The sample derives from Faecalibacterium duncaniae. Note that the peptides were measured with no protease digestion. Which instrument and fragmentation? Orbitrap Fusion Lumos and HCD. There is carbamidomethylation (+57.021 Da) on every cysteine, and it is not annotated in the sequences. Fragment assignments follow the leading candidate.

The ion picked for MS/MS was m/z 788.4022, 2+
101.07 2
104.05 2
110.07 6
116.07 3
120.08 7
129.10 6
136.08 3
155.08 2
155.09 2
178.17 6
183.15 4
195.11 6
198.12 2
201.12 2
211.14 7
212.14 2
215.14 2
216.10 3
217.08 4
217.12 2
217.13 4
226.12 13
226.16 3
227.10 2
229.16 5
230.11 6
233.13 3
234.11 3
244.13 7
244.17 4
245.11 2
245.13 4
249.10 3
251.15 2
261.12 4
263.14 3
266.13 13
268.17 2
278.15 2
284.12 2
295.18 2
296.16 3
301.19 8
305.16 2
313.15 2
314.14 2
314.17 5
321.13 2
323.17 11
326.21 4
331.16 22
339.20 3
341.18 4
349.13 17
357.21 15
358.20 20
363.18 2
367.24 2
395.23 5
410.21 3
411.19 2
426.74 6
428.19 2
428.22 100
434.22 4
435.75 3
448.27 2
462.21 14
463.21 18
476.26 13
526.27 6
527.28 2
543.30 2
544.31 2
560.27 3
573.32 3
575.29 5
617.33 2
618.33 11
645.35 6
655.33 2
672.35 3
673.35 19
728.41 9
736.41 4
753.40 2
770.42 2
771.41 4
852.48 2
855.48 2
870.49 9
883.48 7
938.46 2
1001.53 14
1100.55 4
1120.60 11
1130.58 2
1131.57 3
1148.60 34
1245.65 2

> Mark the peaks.
101.07 -> imm Q; 104.05 -> imm M; 110.07 -> imm H; 120.08 -> imm F; 183.15 -> int PL-CO; 195.11 -> int PP; 198.12 -> int QP-CO; 201.12 -> int TV; 211.14 -> int PL; 216.10 -> y2-H2O; 217.08 -> y2-NH3; 217.13 -> int FP-CO; 226.12 -> int QP; 234.11 -> y2; 245.13 -> int FP; 249.10 -> b2-NH3; 266.13 -> b2; 278.15 -> int PPT-H2O; 296.16 -> int PPT; 313.15 -> y3-H2O; 314.14 -> y3-NH3; 323.17 -> int PPQ; 331.16 -> y3; 339.20 -> int QPL; 363.18 -> b3; 395.23 -> int PPTV; 410.21 -> y4-H2O; 411.19 -> y4-NH3; 426.74 -> b8-H2O++; 428.22 -> y4; 435.75 -> b8++; 448.27 -> a4; 476.26 -> b4; 526.27 -> int PPTVM; 573.32 -> b5; 575.29 -> y5; 753.40 -> b7-H2O; 771.41 -> b7; 852.48 -> b8-H2O; 870.49 -> b8; 1001.53 -> b9; 1100.55 -> y10; 1120.60 -> a10; 1130.58 -> b10-H2O; 1131.57 -> b10-NH3; 1148.60 -> b10; 1245.65 -> b11

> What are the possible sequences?
#1 HQPLPPTVMFPPQS (prob. 0.99)

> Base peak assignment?
m/z: 428.22 | Ion: y4 | Description: the last 4 residues (PPQS), charge 1+

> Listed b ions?
b2, b3, b4, b5, b7, b8, b9, b10 and b11.

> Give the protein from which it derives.
Beta-casein (CSN2, P02666, Bos taurus), residues 163 to 176.